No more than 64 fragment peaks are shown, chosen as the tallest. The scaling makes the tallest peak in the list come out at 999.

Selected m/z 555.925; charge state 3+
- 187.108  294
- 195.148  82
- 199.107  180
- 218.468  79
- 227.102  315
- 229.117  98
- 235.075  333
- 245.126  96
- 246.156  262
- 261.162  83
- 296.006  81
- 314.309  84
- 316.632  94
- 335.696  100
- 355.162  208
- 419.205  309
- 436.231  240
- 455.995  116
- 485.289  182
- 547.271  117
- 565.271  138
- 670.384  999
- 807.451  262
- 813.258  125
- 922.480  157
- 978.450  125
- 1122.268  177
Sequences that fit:
  SVFPEQANNNEW[Trp->Kynurenin]AR 40%
Measured neutral mass: 1664.753 Da
Peak identities:
187.108  b2+
246.156  y2+
355.162  internal PEQ
419.205  y3-NH3+
436.231  y3+
565.271  y4+

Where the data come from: The sample analysed here came from Homo sapiens. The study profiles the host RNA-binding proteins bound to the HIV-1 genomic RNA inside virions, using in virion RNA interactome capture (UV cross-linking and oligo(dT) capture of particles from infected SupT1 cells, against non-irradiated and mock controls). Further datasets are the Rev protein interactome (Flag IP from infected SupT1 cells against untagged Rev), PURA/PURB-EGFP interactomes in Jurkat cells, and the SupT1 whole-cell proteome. Sample conditions: strain: Jurkat Flp-In T-REx; material: GFP-trap immunoprecipitate from cell lysate. Protease: trypsin. For these measurements the instrument was Q Exactive. Charge deconvolution was applied to those fragments whose charge was readable.